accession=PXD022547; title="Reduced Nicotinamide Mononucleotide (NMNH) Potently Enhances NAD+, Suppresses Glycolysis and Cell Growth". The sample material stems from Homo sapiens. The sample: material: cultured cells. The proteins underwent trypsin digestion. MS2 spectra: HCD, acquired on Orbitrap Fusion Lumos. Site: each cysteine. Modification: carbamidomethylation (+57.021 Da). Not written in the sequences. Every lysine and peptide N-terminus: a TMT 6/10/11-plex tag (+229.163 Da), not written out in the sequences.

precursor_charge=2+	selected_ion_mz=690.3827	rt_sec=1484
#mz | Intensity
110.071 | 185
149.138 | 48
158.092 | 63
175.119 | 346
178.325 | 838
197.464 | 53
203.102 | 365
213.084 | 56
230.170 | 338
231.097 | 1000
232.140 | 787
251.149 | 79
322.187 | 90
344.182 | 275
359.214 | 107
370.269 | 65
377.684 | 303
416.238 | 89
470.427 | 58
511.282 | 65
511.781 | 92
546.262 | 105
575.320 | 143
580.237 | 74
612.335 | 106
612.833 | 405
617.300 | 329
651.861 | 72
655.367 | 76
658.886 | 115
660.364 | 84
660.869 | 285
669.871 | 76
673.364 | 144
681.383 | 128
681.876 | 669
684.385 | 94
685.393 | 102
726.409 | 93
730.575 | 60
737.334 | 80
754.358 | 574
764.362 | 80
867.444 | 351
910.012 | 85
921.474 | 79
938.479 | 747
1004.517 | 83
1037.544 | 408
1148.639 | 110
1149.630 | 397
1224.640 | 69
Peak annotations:
- 175.12: y1 +R
- 232.14: y2 +G
- 511.28: y10 2+
- 359.21: b1 +E
- 416.24: b2 +G
- 726.41: b5 +PGR
- 1148.64: b9
- 158.09: y1-NH3
- 1004.52: y10-NH3
- 681.38: precursor-H2O 2+
- 681.88: precursor-NH3 2+
- 230.17: cleaved tag
Hits: {"EGPGRPPLDGR": "high"}
Modifications: only the fixed ones
Molecular formula: C56[13C]4H99N18[15N]O18
Monoisotopic mass: 1378.7520 Da
Precursor mass error: -0.8 ppm
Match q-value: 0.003
From protein: SR-related and CTD-associated factor 8 (SCAF8, Q9UPN6)
Protein positions: 1047-1057
Species: Homo sapiens